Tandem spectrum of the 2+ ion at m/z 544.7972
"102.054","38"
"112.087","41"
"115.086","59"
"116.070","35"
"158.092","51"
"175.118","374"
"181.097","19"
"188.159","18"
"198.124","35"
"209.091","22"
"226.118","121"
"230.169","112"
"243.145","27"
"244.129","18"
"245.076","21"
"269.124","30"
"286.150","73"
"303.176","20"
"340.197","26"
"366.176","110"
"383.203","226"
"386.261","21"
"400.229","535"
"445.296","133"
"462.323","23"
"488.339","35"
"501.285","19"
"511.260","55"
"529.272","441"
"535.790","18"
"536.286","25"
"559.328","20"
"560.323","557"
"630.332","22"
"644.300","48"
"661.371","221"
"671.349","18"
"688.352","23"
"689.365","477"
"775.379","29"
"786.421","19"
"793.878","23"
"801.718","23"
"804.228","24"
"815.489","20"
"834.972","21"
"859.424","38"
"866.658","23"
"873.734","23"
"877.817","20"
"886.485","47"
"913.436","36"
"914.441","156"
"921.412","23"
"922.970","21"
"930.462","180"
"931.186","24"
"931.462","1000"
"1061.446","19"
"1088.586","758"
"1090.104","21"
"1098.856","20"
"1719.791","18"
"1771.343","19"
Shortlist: {"SK[+229.1629]DEPQR": 0.99}
Modifications: a TMT 6/10/11-plex tag on K2
Molecular formula: C42[13C]4H78N13[15N]O16
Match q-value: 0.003
Species: Mus musculus
Neutral mass: 1087.580 Da
Ions assigned: 1088.586 [precursor], 560.323 [b3], 400.229 [y3], 689.365 [b4], 529.272 [y4], 175.118 [y1], 383.203 [y3-NH3], 661.371 [a4], 445.296 [b2], 226.118 [internal PQ], 230.169 [tag ion], 286.150 [y2-NH3], 511.260 [y4-H2O], 158.092 [y1-NH3], 644.300 [y5], 112.087 [immonium R-NH3], 102.054 [immonium E], 198.124 [internal PQ-CO], 536.286 [precursor-NH3(2+)], 245.076 [internal DE], 303.176 [y2], 501.285 [y6(2+)], 786.421 [b5], 671.349 [b4-H2O], 535.790 [precursor-H2O(2+)]

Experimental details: The sample was taken from Mus musculus. The sample: material: brain myelin; mixed conditions: wild type and FA2H knockout at 6, 13 and 17 months. The protease used was trypsin. Instrument used: LTQ Orbitrap Velos. Charge deconvolution was applied to those fragments whose charge was readable.